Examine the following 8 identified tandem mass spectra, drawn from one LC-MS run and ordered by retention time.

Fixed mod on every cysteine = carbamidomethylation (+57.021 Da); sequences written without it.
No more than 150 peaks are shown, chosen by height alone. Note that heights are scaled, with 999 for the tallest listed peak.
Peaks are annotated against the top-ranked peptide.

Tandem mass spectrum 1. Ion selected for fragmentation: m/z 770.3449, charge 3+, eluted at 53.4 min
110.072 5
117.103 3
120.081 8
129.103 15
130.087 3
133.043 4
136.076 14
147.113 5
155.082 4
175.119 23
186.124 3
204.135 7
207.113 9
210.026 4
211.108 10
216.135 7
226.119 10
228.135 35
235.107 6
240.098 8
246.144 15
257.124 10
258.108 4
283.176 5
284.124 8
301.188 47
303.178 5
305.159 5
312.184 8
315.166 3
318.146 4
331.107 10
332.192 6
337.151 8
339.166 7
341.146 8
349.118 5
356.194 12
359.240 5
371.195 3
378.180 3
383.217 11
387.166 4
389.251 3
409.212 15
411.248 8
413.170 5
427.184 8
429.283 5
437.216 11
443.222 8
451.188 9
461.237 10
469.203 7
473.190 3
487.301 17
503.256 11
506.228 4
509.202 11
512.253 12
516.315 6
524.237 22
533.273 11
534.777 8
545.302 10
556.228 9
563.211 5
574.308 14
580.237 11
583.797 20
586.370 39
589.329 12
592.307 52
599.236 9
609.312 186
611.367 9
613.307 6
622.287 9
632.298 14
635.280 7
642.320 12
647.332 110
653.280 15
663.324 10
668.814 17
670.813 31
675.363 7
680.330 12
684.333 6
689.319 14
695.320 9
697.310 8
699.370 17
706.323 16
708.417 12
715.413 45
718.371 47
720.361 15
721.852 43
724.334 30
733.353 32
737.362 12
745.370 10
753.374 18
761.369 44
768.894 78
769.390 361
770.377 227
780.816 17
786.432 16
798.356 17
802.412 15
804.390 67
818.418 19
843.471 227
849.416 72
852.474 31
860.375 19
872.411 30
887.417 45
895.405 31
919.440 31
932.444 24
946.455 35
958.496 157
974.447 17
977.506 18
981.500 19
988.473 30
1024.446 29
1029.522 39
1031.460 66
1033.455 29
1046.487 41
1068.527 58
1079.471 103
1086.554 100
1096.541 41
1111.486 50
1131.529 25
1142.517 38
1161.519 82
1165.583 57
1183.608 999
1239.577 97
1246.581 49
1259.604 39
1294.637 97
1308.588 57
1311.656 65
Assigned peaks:
y1 +R	175.119
y2 +H	312.184
y3 +A	383.217
y4 +E	512.253
y5 +P	609.312
y5++	305.159
y6 +D	724.334
y7 +Y	887.417
y8 +S	974.447
y9 +G	1031.460
b6	680.330
y6-H2O	706.323
y19-NH3++	1024.446
b6-NH3	663.324
b11-H2O	1131.529
immonium H	110.072
immonium F	120.081
immonium Y	136.076
Peptide: FPGYSKPEGEGEGSYDPEAHR
Posterior probability: 0.90
Calculated mass: 2308.0033 Da
Measured neutral mass: 2308.013 Da

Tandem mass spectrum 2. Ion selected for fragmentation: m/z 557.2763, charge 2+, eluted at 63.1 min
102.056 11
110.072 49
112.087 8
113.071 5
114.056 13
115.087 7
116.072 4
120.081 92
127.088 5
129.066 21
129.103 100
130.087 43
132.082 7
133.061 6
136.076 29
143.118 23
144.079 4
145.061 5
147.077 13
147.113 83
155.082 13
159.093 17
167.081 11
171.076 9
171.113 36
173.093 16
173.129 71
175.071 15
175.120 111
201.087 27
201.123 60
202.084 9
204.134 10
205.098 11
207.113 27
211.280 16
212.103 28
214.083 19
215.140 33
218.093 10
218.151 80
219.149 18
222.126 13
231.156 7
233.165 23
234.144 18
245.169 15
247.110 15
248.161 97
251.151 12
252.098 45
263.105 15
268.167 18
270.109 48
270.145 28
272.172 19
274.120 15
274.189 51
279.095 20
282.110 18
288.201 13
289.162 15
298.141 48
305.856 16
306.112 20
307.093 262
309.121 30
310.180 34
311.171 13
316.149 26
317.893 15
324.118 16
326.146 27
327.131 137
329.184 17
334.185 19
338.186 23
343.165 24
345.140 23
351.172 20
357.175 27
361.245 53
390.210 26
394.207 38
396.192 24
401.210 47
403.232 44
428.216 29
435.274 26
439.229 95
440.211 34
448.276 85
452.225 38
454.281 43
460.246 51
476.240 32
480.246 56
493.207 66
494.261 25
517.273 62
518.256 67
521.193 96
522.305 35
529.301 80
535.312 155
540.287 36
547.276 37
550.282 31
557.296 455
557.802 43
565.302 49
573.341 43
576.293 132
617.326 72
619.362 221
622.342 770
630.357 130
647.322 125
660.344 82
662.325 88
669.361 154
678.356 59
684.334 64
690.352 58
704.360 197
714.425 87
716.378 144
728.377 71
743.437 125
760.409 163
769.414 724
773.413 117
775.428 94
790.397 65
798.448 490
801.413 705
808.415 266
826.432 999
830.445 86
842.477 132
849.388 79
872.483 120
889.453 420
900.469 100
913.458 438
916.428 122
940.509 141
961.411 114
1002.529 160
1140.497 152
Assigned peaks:
y1 +K	147.113
y2 +T	248.161
y3 +L	361.245
y4 +S	448.276
y5 +S	535.312
y6 +S	622.342
y7 +F	769.414
y8 +G	826.432
y9 +S	913.458
b1 +(+42.01)-A	114.056
b2 +S	201.087
b4 +SG	345.140
y1-H2O	129.103
y1-NH3	130.087
y8-H2O	808.415
b3-H2O	270.109
b4-H2O	327.131
a2	173.093
immonium F	120.081
Peptide: (+42.01)-ASSGFSSSLTK
Posterior probability: 0.99
Calculated mass: 1112.5350 Da
Measured neutral mass: 1112.538 Da

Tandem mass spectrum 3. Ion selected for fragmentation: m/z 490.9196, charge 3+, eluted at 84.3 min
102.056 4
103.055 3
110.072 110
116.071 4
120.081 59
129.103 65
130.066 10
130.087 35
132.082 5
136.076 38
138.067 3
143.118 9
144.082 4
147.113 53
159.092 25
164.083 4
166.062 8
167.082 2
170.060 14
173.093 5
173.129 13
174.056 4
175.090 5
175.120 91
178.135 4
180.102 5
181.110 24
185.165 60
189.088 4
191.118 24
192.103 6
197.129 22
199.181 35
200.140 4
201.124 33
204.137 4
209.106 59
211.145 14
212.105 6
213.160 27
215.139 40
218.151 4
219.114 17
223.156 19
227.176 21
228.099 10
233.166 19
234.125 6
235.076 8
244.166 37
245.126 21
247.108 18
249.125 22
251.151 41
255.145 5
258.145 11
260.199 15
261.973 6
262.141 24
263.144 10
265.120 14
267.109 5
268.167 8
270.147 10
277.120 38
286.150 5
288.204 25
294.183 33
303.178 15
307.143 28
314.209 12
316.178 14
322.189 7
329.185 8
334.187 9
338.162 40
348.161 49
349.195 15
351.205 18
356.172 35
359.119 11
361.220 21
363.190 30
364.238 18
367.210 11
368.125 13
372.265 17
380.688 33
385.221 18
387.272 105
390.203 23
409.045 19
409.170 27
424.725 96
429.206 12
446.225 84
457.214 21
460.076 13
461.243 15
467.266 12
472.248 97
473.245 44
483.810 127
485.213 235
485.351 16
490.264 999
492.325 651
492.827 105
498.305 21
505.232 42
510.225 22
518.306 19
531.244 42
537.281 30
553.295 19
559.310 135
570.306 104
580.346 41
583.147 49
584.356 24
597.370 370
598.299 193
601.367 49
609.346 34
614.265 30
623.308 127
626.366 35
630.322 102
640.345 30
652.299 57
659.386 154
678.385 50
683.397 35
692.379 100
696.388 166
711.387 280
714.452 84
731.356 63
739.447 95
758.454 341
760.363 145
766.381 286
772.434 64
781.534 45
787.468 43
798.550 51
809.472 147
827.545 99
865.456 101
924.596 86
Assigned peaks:
y1 +K	147.113
y2 +D	262.141
y3 +T	363.190
y4 +M(+15.99)	510.225
y5 +L	623.308
y6 +H	760.363
y6++	380.688
b2 +HA	209.106
b3 +F	356.172
b4 +E	485.213
b5 +I	598.299
b6 +I	711.387
b7++ +H	424.725
y1-H2O	129.103
y1-NH3	130.087
y3-H2O++	173.093
y4-CH4SO	446.225
y5-CH4SO	559.310
b3-H2O	338.162
a2	181.110
a5	570.306
int. IIH	364.238
int. FEI	390.203
int. AFEI	461.243
immonium E	102.056
immonium H	110.072
immonium F	120.081
y2 M+1	263.144
Peptide: HAFEIIHLM(+15.99)TDK
Posterior probability: 0.99
Calculated mass: 1469.7337 Da
Measured neutral mass: 1469.737 Da

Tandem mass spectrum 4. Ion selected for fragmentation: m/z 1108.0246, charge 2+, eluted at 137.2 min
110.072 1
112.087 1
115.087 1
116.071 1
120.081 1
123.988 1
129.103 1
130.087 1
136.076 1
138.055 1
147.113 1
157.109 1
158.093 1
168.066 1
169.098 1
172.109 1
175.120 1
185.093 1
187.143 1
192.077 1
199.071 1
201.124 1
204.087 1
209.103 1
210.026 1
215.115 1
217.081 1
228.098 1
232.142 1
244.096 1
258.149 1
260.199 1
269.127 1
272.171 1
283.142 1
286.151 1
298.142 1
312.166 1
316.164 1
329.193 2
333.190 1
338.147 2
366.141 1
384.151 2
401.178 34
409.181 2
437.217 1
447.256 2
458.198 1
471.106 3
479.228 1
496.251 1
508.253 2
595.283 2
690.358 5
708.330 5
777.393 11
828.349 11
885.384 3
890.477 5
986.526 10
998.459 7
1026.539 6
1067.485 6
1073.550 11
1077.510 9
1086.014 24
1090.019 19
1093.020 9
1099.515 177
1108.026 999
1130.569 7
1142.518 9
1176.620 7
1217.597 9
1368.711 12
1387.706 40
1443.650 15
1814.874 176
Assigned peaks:
y1 +R	175.120
y2 +G	232.142
y3 +T	333.190
y4 +Y	496.251
y9	1073.550
y10 +G	1130.569
y11 +S	1217.597
y13 +GL	1387.706
y18	1814.874
b2 +RE	286.151
b3 +D	401.178
b4 +G	458.198
b8	828.349
b9 +G	885.384
b10 +L	998.459
b12 +SG	1142.518
b15 +PGF	1443.650
y1-H2O	157.109
y1-NH3	158.093
y2-NH3	215.115
y3-NH3	316.164
y4-NH3	479.228
b2-NH3	269.127
b3-NH3	384.151
b11-H2O	1067.485
p-NH3++	1099.515
p++	1108.026
int. SE-H2O	199.071
int. LS	201.124
int. SE	217.081
immonium R-NH3	112.087
immonium F	120.081
immonium Y	136.076
Peptide: REDGPGSEGLSGPGFYLYTGR
Posterior probability: 0.90
Calculated mass: 2214.0342 Da
Measured neutral mass: 2214.035 Da

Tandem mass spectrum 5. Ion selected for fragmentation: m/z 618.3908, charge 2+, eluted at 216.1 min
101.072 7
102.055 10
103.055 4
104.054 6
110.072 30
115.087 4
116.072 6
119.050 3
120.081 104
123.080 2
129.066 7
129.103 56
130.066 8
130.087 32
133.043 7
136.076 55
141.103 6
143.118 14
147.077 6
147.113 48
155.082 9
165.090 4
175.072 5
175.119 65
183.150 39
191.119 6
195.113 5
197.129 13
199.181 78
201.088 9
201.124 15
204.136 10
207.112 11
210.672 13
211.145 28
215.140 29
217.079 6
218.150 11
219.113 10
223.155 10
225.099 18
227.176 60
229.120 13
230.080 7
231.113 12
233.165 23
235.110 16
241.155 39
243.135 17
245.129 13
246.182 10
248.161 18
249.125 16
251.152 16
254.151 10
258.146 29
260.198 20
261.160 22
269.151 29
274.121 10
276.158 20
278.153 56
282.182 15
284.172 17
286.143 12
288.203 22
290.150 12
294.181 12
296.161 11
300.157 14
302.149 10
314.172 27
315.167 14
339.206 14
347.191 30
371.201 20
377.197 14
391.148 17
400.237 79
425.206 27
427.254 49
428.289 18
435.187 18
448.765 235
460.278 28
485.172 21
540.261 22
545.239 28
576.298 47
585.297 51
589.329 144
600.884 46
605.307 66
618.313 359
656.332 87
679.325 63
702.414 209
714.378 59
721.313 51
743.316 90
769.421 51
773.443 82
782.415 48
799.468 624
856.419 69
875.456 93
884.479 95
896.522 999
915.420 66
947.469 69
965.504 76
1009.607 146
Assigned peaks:
y1 +R	175.119
y2 +L	288.203
y5 +AET	589.329
y6 +I	702.414
y7 +P	799.468
y7++	400.237
y8 +P	896.522
y8++	448.765
y9 +L	1009.607
b2 +LI	227.176
a2	199.181
int. LP-CO	183.150
int. PP	195.113
int. TL-H2O	197.129
int. AE	201.088
int. LP	211.145
int. TL	215.140
int. PIA	282.182
int. IAE-H2O	296.161
int. IAE	314.172
immonium E	102.055
Peptide: LILPPIAETLR
Posterior probability: 0.99
Calculated mass: 1234.7649 Da
Measured neutral mass: 1234.767 Da

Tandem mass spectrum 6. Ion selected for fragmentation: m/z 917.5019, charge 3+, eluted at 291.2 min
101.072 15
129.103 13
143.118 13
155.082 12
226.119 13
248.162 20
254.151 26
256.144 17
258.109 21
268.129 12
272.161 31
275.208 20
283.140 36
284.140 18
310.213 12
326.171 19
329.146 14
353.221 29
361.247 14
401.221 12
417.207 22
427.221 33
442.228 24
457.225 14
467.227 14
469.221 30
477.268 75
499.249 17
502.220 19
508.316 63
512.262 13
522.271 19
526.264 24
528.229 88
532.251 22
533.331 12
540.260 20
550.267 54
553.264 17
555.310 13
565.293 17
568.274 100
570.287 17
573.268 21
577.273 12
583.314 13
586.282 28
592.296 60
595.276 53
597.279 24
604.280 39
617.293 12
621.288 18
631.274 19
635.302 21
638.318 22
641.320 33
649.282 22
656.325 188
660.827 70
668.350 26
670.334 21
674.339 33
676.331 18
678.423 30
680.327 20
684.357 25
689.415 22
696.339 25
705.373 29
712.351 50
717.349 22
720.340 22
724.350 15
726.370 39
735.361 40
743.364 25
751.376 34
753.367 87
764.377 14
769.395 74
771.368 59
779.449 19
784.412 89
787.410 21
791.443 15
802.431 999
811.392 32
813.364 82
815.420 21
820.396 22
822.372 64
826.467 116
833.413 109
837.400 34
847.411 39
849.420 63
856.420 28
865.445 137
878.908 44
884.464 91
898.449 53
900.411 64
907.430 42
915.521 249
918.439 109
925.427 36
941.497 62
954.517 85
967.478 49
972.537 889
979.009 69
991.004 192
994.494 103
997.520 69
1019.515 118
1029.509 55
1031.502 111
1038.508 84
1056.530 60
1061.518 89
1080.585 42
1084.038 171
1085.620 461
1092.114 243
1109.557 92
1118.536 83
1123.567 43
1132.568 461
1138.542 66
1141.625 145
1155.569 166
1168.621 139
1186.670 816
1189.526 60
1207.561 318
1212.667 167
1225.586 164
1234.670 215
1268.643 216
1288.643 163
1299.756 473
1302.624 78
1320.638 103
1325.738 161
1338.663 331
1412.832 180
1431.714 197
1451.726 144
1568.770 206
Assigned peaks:
y2 +KK	275.208
y4 +SD	477.268
y5 +D	592.296
y6 +L	705.373
y7 +P	802.431
y8 +L	915.521
y9 +G	972.537
y10 +L	1085.620
y11 +T	1186.670
y12 +L	1299.756
y13 +L	1412.832
y21++	1092.114
y24++ +PST	1234.670
b2 +GP	155.082
b3 +Q	283.140
b5 +PS	467.227
b6 +T	568.274
b9 +PSL	865.445
b10 +E	994.494
b12 +GS	1138.542
b13 +S	1225.586
b14 +L	1338.663
b15 +L	1451.726
y1-H2O	129.103
y7-H2O	784.412
y9-H2O	954.517
b6-H2O	550.267
b13-H2O	1207.561
b14-H2O	1320.638
int. PQ	226.119
int. PLD	326.171
int. PSLE	427.221
int. PLDSD	528.229
int. PSTPSL	583.314
int. PLDSDK	656.325
immonium Q	101.072
Peptide: GPQPSTPSLEGSSLLLTLGLPLDSDKK
Posterior probability: 0.99
Calculated mass: 2749.4749 Da
Measured neutral mass: 2749.484 Da
Probable co-eluting peptide: AVTVFNEKEPTAIPWGQAGVHYICESTGIFLTK/4 at m/z 916.72, with y2 248.162, b3 272.161, y3 361.247, y4 508.316, y6 678.423, y10 1155.569, y12 1431.714

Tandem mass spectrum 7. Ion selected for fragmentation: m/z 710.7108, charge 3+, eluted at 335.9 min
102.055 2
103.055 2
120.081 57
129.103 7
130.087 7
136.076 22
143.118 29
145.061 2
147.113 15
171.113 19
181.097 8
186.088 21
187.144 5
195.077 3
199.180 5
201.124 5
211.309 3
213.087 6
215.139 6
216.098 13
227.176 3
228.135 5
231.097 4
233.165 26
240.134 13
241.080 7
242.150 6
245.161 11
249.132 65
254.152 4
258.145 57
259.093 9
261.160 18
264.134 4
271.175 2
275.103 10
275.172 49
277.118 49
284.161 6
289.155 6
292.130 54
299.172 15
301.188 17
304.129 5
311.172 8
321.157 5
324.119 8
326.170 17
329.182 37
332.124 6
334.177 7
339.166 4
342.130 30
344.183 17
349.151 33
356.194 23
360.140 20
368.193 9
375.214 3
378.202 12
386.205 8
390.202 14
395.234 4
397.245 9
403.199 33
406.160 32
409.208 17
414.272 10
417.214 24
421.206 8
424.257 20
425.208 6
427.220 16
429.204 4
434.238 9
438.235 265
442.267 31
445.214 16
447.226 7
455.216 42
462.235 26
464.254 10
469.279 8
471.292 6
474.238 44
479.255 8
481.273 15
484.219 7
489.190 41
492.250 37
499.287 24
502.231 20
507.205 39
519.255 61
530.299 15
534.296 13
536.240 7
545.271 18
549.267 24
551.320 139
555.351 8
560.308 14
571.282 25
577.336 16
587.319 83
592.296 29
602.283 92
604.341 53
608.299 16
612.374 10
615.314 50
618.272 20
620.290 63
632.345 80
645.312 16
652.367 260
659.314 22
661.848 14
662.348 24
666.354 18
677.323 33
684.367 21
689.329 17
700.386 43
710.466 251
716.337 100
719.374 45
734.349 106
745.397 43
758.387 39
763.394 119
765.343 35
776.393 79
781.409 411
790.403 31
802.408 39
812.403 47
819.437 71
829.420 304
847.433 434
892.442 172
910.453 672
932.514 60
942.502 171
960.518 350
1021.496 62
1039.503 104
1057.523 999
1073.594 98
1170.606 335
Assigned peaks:
y1 +K	147.113
y2 +Q	275.172
y3 +Y	438.235
y4 +L	551.320
y5 +T	652.367
y6 +E	781.409
y7 +E	910.453
y8 +F	1057.523
y9 +L	1170.606
b2 +GL	171.113
b3 +G	228.135
b4 +Q	356.194
b5 +Y	519.255
b6 +I	632.345
b7 +S	719.374
b8 +G	776.393
b9 +A	847.433
b10 +I	960.518
b11 +L	1073.594
y1-H2O	129.103
y1-NH3	130.087
y2-NH3	258.145
y3-NH3	421.206
y4-NH3	534.296
y6-H2O	763.394
y7-H2O	892.442
y8-H2O	1039.503
b4-NH3	339.166
b5-NH3	502.231
b6-NH3	615.314
b8-H2O	758.387
b9-H2O	829.420
b10-H2O	942.502
a2	143.118
a9	819.437
int. SG	145.061
int. GQ	186.088
int. TL-CO	187.144
int. IL-CO	199.180
int. IS	201.124
int. ET-H2O	213.087
int. TL	215.139
int. SGA	216.098
int. IL	227.176
int. ET	231.097
int. LF-CO	233.165
int. EE-H2O	241.080
int. GAI	242.150
int. EE	259.093
int. LF	261.160
int. QY-CO	264.134
int. FE	277.118
int. QY	292.130
int. LGQ	299.172
int. ETL-H2O	326.170
int. ISGA	329.182
int. EET-H2O	342.130
int. ETL	344.183
int. GQY	349.151
int. EET	360.140
int. TLY	378.202
int. LFE	390.202
int. FEE	406.160
int. LGQY	462.235
int. QYIS	492.250
immonium E	102.055
immonium F	120.081
immonium Y	136.076
Peptide: GLGQYISGAILFEETLYQK
Posterior probability: 0.99
Calculated mass: 2129.1045 Da
Measured neutral mass: 2129.111 Da

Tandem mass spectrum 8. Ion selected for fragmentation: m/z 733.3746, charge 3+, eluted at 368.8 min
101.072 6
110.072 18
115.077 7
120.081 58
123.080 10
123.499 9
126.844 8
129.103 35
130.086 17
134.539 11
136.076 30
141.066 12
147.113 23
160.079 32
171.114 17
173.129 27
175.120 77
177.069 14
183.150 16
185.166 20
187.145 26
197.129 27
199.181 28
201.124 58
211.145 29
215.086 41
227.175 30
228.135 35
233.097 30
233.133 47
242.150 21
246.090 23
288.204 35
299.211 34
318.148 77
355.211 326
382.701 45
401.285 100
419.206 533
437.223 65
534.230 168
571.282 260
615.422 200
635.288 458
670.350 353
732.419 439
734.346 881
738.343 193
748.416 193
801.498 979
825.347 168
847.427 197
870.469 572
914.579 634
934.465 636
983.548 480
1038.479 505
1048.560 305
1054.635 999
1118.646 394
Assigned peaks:
y1 +R	175.120
y3 +PM(+15.99)	419.206
y4 +D	534.230
y5 +T	635.288
y7 +LV	847.427
y8 +S	934.465
b3 +M(+15.99)IG	318.148
b6 +FLC	738.343
b7 +S	825.347
b10 +VGG	1038.479
y3-CH4SO	355.211
y5-CH4SO	571.282
y6-CH4SO	670.350
y8-CH4SO	870.469
y9-CH4SO	983.548
b2-CH4SO	197.129
a2	233.133
int. GGI	228.135
immonium F	120.081
Peptide: M(+15.99)IGFLCSVGGIISLVTDPM(+15.99)R
Posterior probability: 0.90
Calculated mass: 2197.0945 Da
Measured neutral mass: 2197.102 Da

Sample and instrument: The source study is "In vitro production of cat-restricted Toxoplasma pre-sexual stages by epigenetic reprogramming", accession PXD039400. Species in the dataset: Homo sapiens and Toxoplasma gondii RH. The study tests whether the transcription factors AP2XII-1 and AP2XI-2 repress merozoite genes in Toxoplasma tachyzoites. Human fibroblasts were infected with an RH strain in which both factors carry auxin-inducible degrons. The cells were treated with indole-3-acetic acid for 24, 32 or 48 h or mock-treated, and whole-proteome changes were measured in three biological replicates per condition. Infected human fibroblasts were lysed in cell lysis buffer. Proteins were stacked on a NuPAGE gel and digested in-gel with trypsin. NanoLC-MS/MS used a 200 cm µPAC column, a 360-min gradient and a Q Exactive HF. The sample: strain: RH AP2XII-1 mAID / AP2XI-2 mAID; material: infected human foreskin fibroblast cells; genotype: AP2XII-1 and AP2XI-2 conditional double knockdown (auxin-inducible degron); treatment: indole-3-acetic acid (AP2 depletion); time: 48 h; medium: DMEM with 10% fetal bovine serum. Digestion enzyme: trypsin. Spectrometer: Q Exactive HF.